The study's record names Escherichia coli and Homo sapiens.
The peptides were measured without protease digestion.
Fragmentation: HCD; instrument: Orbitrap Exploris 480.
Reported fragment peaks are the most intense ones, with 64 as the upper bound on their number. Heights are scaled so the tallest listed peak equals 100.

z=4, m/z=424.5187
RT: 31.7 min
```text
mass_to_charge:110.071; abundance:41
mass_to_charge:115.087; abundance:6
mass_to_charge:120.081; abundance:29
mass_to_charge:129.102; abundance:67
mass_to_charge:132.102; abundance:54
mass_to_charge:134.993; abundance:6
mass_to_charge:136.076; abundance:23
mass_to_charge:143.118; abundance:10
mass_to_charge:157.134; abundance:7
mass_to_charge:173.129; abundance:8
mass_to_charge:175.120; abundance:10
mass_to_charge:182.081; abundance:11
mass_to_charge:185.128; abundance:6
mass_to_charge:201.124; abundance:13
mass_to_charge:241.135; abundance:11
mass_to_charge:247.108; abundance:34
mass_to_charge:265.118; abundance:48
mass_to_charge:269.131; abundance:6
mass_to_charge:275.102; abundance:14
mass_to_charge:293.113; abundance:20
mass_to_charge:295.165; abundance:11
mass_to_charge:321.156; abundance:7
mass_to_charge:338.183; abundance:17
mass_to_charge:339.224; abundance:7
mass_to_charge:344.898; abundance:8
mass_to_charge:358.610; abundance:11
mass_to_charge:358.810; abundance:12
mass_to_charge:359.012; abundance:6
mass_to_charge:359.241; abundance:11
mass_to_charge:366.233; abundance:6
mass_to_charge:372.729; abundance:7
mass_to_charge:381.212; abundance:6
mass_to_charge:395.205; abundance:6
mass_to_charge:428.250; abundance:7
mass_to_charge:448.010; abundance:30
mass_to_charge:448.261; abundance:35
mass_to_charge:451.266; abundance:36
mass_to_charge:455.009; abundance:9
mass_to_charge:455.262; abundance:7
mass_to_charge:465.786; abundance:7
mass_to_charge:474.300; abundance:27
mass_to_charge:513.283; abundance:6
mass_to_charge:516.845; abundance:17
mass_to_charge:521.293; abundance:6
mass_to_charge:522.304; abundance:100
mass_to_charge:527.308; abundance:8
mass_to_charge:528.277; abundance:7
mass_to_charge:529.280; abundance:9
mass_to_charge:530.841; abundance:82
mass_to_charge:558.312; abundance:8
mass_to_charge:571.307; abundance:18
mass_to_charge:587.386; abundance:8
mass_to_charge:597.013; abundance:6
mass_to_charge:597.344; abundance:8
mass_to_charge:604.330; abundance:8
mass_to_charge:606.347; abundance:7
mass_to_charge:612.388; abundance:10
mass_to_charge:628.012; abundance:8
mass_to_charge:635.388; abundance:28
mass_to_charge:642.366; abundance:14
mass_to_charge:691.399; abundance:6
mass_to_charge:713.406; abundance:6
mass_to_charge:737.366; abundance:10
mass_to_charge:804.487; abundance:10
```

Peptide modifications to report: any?
Modifications to report: none.

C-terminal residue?
Y = tyrosine.

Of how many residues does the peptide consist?
A total of 14 residues.

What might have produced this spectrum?
KKHKRTPALIALRY (99%)

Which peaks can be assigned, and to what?
110.07 immonium H, 129.10 b2^2+, 136.08 immonium Y, 157.13 int AL-28, 182.08 y1, 185.13 int AL, 321.16 y2-17, 338.18 y2, 451.27 y3, 465.79 b8-17^2+, 474.30 b8^2+, 522.30 y4, 530.84 b9^2+, 587.39 b10^2+, 635.39 y5

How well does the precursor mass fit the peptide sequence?
theoretical_mz=424.5190; error=-0.6 ppm.